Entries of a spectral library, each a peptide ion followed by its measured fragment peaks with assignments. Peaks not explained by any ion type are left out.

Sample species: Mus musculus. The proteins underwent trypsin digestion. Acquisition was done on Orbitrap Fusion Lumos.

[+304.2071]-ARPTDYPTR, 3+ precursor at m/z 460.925
536.285; 100 <y4>
175.120; 69 <y1>
423.246; 57 <b5^2+>
849.413; 46 <y7>
136.076; 25 <Y immonium>
356.195; 24 <y3-NH3>
515.328; 20 <b2-NH3>
373.222; 19 <y3>
112.088; 17 <R-NH3 immonium>
158.093; 15 <y1-NH3>
651.313; 14 <y5>
376.253; 10 <b1>
259.140; 9 <y2-NH3>
504.777; 9 <b6^2+>
171.114; 9 <internal PT-CO>
752.354; 8 <y6>
519.261; 8 <y4-NH3>
314.137; 8 <internal PTD>
305.216; 7 <whole tag>
266.681; 7 <b2^2+>
199.109; 6 <internal PT>
988.490; 6 <y8-NH3>
157.109; 5 <y1-H2O>
348.259; 4 <a1>
831.406; 4 <y7-H2O>
181.099; 4 <internal PT-H2O>
P(correct): 99%

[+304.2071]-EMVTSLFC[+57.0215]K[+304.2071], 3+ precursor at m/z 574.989
120.081; 100 <F immonium>
451.322; 53 <y1>
565.299; 51 <b2>
611.354; 34 <y2>
305.216; 33 <whole tag>
434.257; 24 <b1>
664.364; 23 <b3>
834.440; 23 <b5-H2O>
104.053; 19 <M immonium>
765.410; 16 <b4>
852.451; 15 <b5>
747.405; 12 <b4-H2O>
758.424; 12 <y3>
102.056; 8 <E immonium>
537.304; 7 <a2>
P(correct): 99%

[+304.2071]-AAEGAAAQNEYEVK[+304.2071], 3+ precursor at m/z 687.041
451.322; 100 <y1>
704.393; 86 <b5>
633.355; 79 <b4>
775.427; 76 <b6>
846.466; 52 <b7>
550.390; 49 <y2>
679.429; 46 <y3>
136.077; 27 <Y immonium>
842.499; 25 <y4>
305.215; 22 <whole tag>
243.111; 20 <internal QN>
101.072; 19 <Q immonium>
244.093; 18 <internal NE>
226.083; 16 <internal NE-H2O>
376.251; 15 <b1>
447.294; 14 <b2>
P(correct): 99%

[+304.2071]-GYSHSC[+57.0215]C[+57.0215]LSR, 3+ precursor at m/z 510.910
110.072; 100 <H immonium>
782.334; 35 <y6>
612.337; 25 <b3>
136.076; 16 <Y immonium>
695.302; 15 <y5>
175.120; 15 <y1>
525.302; 13 <b2>
305.217; 12 <whole tag>
362.238; 10 <b1>
1006.418; 9 <y8>
584.340; 9 <a3>
497.306; 8 <a2>
225.099; 8 <internal SH>
919.388; 7 <y7>
594.322; 6 <b3-H2O>
418.715; 5 <b5^2+>
197.106; 5 <internal SH-CO>
262.153; 5 <y2>
535.267; 5 <y4>
112.088; 4 <R-NH3 immonium>
158.094; 4 <y1-NH3>
764.315; 4 <y6-H2O>
P(correct): 99%

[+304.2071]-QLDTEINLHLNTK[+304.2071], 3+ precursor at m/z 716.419
110.072; 100 <H immonium>
891.478; 68 <b5>
451.322; 51 <y1>
1118.606; 41 <b7>
666.414; 40 <y3>
779.498; 33 <y4>
661.388; 29 <b3>
762.474; 22 <y4-NH3>
1231.694; 20 <b8>
1004.562; 20 <b6>
433.275; 19 <b1>
305.216; 18 <whole tag>
552.370; 17 <y2>
251.151; 15 <internal LH>
916.554; 14 <y5>
102.055; 11 <E immonium>
546.362; 11 <b2>
223.157; 10 <internal LH-CO>
863.479; 9 <a5>
744.418; 8 <b4-H2O>
458.784; 7 <y5^2+>
228.135; 7 <internal IN>
649.390; 6 <y3-NH3>
365.196; 5 <internal NLH>
1090.618; 4 <a7>
P(correct): 99%